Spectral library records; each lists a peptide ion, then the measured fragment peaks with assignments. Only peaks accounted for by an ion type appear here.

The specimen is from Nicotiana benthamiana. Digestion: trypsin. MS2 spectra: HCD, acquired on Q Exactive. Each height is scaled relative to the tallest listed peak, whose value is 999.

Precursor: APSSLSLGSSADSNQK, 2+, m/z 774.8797
169.096   226 (b2)
185.091   107 (int(PS))
343.159   112 (b4)
438.236   148 (b5-18)
476.248   207 (y4)
543.281   114 (b6)
739.361   227 (y15^2+)
749.341   154 (y7)
836.379   140 (y8)
893.393   999 (y9)
1006.480   352 (y10)
1093.508   925 (y11)
1206.603   135 (y12)
1380.648   211 (y14)
Estimated probability: 99%

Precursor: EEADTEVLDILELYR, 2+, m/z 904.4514
175.118   197 (y1)
187.070   80 (int(AD))
201.122   94 (int(EV-28))
217.080   73 (int(DT))
229.116   78 (int(EV))
231.096   220 (a2)
241.081   199 (b2-18)
259.091   226 (b2)
312.117   114 (b3-18)
338.179   141 (y2)
427.144   103 (b4-18)
451.264   121 (y3)
528.190   166 (b5-18)
580.306   263 (y4)
657.227   135 (b6-18)
675.237   160 (b6)
693.391   247 (y5)
756.302   77 (b7-18)
806.476   347 (y6)
921.498   664 (y7)
1034.581   999 (y8)
1133.650   577 (y9)
1262.694   372 (y10)
1363.746   248 (y11)
1478.755   179 (y12)
1549.799   193 (y13)
Estimated probability: 99%